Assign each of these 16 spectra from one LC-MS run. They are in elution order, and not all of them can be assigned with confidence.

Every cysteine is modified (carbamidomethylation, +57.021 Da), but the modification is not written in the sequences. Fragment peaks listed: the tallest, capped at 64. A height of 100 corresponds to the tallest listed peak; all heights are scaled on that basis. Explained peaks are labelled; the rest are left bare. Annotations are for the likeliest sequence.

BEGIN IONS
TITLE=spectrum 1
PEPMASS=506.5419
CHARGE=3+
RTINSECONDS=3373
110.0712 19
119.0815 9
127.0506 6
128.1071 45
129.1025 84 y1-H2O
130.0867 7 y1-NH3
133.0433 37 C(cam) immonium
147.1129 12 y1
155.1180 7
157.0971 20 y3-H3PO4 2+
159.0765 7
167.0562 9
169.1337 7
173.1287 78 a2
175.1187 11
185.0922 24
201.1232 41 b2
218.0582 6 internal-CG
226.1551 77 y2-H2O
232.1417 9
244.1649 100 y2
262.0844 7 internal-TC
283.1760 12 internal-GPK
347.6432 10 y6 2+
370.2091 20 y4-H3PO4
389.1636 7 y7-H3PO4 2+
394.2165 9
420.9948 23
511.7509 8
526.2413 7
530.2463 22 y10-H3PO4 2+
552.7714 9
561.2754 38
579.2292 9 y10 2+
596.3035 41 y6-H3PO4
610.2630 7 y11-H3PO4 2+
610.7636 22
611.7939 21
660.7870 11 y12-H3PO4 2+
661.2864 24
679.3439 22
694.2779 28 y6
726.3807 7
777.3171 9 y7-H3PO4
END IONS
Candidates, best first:
1. VTCGPKT[+79.9663]PEGS[+79.9663]PK (confidence 99%)
Precursor error: +0.3 ppm; Neutral mass: 1516.604 Da

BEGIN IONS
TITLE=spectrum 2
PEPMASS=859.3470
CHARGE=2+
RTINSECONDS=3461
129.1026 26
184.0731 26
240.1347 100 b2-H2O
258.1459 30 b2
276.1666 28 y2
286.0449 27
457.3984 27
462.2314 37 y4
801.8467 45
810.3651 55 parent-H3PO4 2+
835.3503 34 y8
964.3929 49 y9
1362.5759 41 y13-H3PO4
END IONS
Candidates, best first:
1. EKS[+79.9663]DTIENSGDGETR (confidence 60%)
2. EKSDT[+79.9663]IENSGDGETR (confidence 25%)
Neutral mass: 1716.679 Da

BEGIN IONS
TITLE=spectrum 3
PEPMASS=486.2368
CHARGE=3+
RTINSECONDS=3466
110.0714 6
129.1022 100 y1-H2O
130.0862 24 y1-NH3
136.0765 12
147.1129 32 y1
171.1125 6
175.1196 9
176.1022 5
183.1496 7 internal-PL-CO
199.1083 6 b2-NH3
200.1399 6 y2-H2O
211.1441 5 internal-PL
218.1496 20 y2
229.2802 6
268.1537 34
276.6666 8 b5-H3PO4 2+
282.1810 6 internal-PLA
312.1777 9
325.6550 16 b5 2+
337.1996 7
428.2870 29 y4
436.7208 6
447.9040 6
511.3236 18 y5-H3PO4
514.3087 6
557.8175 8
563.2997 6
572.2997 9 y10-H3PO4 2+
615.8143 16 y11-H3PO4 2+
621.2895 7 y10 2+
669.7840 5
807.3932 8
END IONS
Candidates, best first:
1. KSPRT[+79.9663]PTT[+79.9663]PLAK (confidence 95%)
Precursor error: -0.2 ppm; Neutral mass: 1455.689 Da

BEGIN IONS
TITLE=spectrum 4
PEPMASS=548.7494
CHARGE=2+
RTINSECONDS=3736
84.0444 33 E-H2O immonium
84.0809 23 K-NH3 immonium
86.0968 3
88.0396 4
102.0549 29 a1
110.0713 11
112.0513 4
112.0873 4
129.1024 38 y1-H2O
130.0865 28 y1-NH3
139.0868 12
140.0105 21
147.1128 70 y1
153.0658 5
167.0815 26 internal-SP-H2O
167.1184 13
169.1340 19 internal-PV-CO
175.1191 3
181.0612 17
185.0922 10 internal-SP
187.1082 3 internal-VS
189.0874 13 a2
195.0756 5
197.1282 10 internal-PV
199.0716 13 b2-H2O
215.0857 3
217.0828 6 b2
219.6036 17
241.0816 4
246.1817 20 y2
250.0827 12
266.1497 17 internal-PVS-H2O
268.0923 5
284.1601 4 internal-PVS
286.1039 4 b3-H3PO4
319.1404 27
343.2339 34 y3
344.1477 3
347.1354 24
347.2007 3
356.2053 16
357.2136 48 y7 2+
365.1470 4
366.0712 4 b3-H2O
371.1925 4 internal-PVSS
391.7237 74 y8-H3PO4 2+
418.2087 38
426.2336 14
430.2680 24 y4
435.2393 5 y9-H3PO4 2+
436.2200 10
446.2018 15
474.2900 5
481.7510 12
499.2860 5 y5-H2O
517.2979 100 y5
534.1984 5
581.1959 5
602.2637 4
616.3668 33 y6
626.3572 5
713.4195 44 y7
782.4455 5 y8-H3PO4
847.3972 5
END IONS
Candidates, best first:
1. ESS[+79.9663]PVSSPVK (confidence 99%)
Precursor error: -0.6 ppm; Neutral mass: 1095.484 Da

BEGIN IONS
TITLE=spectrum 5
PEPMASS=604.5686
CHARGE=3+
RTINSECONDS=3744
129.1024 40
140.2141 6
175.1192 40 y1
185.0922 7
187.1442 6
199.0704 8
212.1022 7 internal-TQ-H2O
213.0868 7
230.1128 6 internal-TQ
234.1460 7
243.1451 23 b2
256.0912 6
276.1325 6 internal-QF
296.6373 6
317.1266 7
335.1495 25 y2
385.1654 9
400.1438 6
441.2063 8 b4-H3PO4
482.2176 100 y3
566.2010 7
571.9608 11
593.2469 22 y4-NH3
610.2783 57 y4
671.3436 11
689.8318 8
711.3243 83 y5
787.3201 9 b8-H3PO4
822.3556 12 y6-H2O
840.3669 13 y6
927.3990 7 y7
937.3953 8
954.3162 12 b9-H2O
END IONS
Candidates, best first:
1. KNS[+79.9663]ESSDGSETQFCR (confidence 40%)
2. KNSESS[+79.9663]DGSETQFCR (confidence 30%)
3. KNSES[+79.9663]SDGSETQFCR (confidence 30%)
Neutral mass: 1810.684 Da

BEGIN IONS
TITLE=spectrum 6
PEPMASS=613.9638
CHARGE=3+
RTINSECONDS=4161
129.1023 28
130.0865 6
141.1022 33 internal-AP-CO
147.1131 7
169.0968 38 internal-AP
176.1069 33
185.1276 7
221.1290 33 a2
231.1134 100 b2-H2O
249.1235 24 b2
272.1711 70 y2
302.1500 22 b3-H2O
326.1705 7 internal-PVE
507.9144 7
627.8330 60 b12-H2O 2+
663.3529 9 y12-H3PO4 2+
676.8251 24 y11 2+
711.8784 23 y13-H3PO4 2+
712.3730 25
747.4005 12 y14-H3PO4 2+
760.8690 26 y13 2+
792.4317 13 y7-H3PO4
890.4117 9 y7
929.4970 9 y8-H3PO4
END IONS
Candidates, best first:
1. FTAPAPVEHPKPES[+79.9663]PR (confidence 90%)
Precursor error: -1.1 ppm; Neutral mass: 1838.870 Da

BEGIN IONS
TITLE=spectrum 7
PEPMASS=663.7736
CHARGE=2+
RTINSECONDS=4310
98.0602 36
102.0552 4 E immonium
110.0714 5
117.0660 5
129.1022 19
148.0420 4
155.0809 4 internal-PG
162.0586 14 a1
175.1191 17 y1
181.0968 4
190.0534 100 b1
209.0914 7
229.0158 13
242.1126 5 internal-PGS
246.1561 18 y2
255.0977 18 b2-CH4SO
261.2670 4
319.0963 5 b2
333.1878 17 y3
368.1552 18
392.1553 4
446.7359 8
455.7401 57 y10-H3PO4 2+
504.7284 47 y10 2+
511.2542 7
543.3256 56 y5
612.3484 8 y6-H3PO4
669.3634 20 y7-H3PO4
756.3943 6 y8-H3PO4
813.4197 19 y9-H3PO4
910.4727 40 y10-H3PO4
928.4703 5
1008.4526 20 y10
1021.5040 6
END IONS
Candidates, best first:
1. [+42.0106]-M[+15.9949]EPGSGS[+79.9663]PLSAR (confidence 98%)
Precursor error: +0.3 ppm; Neutral mass: 1325.533 Da

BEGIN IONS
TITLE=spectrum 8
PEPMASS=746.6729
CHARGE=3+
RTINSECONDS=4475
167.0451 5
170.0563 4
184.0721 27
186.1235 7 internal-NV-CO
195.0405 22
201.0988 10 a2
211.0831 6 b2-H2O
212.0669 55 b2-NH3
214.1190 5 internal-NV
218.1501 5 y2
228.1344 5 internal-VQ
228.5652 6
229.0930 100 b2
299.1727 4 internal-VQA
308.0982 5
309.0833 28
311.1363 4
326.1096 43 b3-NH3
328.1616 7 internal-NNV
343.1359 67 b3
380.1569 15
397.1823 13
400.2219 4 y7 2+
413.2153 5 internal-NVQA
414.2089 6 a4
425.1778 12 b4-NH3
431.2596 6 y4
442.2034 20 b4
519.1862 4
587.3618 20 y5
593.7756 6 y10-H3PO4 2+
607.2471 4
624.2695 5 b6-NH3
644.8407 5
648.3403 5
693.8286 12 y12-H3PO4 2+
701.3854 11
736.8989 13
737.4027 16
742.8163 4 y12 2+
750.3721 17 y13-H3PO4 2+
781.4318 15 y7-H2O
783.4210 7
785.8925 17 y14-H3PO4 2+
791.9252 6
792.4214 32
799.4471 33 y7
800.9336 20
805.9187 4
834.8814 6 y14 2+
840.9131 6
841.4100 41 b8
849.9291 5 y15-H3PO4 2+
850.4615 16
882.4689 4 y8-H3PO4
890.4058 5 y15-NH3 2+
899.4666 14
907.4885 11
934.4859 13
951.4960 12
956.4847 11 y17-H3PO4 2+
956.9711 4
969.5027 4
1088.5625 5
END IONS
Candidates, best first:
1. NNNVQAISLHS[+79.9663]T[+79.9663]PDRNVAK (confidence 65%)
2. NNNVQAIS[+79.9663]LHST[+79.9663]PDRNVAK (confidence 30%)
Neutral mass: 2236.997 Da

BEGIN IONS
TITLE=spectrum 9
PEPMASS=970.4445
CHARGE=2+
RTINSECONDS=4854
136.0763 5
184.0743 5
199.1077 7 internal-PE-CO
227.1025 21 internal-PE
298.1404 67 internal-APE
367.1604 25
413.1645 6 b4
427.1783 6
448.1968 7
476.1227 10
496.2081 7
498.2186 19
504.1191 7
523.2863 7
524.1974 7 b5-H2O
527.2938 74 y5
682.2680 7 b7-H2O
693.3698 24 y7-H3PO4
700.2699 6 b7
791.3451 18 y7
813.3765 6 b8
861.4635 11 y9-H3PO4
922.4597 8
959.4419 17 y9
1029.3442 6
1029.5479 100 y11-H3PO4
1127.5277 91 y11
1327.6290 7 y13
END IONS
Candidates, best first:
1. EDAPEASIPAPAPS[+79.9663]PPASR (confidence 90%)
Precursor error: +1.0 ppm; Neutral mass: 1938.874 Da

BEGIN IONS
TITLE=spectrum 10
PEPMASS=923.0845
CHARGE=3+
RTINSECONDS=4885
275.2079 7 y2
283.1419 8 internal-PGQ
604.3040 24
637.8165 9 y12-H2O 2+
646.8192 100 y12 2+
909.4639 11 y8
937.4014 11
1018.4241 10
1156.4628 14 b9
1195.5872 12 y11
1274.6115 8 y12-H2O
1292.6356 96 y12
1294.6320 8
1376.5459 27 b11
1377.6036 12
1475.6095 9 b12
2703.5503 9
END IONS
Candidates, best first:
1. KQM[+15.9949]S[+79.9663]VEELDYGVPGQTTDTTTDKK (confidence 90%)
Precursor error: +0.4 ppm; Neutral mass: 2766.232 Da

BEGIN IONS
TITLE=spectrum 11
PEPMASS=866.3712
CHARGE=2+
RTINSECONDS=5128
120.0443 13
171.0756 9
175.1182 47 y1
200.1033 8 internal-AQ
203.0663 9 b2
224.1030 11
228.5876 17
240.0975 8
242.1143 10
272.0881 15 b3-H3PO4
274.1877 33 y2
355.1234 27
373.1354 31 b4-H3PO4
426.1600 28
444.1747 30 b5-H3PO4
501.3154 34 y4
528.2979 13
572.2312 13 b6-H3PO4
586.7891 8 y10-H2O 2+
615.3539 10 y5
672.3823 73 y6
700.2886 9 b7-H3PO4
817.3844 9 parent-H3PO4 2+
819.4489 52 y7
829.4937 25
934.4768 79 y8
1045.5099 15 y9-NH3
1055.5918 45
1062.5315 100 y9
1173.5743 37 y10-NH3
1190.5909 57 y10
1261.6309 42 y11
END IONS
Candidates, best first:
1. SDS[+79.9663]TAQQDFGNNIVR (confidence 90%)
2. S[+79.9663]DSTAQQDFGNNIVR (confidence 5%)
Precursor error: +1.0 ppm; Neutral mass: 1730.728 Da

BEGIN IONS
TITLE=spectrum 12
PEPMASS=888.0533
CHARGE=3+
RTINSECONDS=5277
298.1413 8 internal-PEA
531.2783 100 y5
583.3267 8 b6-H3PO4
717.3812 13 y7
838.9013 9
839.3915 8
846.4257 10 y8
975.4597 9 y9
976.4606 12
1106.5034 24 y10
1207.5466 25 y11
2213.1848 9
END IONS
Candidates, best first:
1. S[+79.9663]AKNSISEESNDLTMEESVPEASK (confidence 30%)
2. SAKNS[+79.9663]ISEESNDLTMEESVPEASK (confidence 25%)
3. SAKNSIS[+79.9663]EESNDLTMEESVPEASK (confidence 15%)
4. SAKNSISEES[+79.9663]NDLTMEESVPEASK (confidence 15%)
Neutral mass: 2661.138 Da

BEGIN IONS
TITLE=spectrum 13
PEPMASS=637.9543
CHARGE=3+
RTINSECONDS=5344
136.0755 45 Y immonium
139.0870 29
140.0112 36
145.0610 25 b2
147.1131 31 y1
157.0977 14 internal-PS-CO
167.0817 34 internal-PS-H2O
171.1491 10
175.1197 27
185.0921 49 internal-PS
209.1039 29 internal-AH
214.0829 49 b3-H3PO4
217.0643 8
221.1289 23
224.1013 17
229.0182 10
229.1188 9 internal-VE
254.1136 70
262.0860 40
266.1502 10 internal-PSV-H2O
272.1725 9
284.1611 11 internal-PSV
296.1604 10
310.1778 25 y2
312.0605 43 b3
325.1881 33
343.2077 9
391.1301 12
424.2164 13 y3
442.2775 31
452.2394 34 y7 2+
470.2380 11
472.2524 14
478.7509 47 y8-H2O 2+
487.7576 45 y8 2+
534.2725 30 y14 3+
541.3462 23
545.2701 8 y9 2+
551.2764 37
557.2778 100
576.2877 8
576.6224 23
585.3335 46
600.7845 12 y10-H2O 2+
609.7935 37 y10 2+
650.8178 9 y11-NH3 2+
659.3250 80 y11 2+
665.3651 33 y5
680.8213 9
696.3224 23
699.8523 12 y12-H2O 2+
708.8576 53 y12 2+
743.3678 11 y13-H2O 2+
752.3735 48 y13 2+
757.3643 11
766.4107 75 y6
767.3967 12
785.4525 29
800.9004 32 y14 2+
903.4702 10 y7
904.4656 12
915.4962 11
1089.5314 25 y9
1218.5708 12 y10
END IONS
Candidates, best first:
1. SGS[+79.9663]PSVVEDAHTLQNYK (confidence 90%)
2. S[+79.9663]GSPSVVEDAHTLQNYK (confidence 10%)
Precursor error: -0.0 ppm; Neutral mass: 1910.841 Da

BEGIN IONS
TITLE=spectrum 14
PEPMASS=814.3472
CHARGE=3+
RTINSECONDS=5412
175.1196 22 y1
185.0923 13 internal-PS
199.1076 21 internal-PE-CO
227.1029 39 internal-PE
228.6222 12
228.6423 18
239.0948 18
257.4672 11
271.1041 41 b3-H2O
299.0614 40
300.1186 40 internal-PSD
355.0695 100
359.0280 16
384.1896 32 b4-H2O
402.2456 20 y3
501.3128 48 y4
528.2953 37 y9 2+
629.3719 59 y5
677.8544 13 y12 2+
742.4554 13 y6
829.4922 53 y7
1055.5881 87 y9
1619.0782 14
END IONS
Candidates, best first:
1. SNSICDQDS[+79.9663]PSDPESLQVQVR (confidence 45%)
2. S[+79.9663]NSICDQDSPSDPESLQVQVR (confidence 25%)
3. SNS[+79.9663]ICDQDSPSDPESLQVQVR (confidence 20%)
Neutral mass: 2440.020 Da

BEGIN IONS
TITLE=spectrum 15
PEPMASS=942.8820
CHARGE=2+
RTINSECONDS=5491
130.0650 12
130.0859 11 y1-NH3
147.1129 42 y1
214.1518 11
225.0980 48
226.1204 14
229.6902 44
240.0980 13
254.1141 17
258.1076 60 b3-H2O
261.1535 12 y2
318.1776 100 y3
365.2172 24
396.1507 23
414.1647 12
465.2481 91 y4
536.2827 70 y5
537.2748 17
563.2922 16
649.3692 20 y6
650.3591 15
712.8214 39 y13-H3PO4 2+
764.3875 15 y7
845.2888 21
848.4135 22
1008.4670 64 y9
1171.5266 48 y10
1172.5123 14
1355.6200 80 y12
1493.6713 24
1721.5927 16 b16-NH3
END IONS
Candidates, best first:
1. SSTSS[+79.9663]PSYDEDIAFGNK (confidence 90%)
Precursor error: +1.7 ppm; Neutral mass: 1883.749 Da

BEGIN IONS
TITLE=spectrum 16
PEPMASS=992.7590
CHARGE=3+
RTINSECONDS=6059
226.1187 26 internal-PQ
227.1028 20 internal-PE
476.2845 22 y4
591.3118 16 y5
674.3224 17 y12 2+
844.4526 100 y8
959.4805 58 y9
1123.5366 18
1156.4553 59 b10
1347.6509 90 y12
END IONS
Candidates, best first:
1. KSPTS[+79.9663]PDSEFPECSPQYDGPVDLTSR (confidence 25%)
2. KS[+79.9663]PTSPDSEFPECSPQYDGPVDLTSR (confidence 25%)
3. KSPTSPDS[+79.9663]EFPECSPQYDGPVDLTSR (confidence 5%)
Neutral mass: 2975.255 Da

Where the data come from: Sample origin: Caenorhabditis elegans. Young adult worms sonicated in PTS buffer; biotinylated proteins enriched on streptavidin agarose; reduced, alkylated, trypsin digested, detergent removed, C18 desalted. The sample: material: whole animals, neuronal proteins labelled by TurboID; genotype: pan-neuronal pkc-1(A160E) gain of function; pan-neuronal TurboID; time: young adult; extract: streptavidin-enriched proteins, phosphopeptides. Digestion of the proteins employed trypsin. Mass spectrometer: Q Exactive HF. Fragmentation method: HCD.